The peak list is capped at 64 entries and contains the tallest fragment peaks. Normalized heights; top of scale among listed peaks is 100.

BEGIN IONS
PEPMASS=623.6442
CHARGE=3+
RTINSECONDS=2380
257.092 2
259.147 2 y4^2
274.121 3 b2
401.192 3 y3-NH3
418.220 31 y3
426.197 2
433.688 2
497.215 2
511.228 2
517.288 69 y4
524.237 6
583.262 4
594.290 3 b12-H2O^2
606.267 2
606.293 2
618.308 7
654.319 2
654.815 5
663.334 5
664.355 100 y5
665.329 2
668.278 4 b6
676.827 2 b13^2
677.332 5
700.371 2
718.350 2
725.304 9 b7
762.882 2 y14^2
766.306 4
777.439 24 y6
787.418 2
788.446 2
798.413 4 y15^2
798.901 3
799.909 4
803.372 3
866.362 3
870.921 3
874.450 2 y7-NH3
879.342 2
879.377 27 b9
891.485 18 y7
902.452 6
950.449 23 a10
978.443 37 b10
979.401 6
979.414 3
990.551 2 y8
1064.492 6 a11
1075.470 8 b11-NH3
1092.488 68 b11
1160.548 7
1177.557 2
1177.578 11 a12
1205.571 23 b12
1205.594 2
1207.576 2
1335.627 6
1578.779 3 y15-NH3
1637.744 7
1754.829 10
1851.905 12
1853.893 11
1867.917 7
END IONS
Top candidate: LC[Carbamidomethyl]AEHGGPGVNLFVWGR
Assignment confidence: near certain
Mods: carbamidomethylation on C2; Calculated mass: 1867.9152 Da; Error: -2.4 ppm; Share of listed intensity explained: 75%; Observed mass: 1867.911 Da

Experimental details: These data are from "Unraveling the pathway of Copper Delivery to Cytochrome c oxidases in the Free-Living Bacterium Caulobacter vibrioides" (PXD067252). Origin (species): Caulobacter vibrioides NA1000. The sample: strain: NA1000; material: whole cells. Digestion enzyme: trypsin. Source instrument: timsTOF Pro.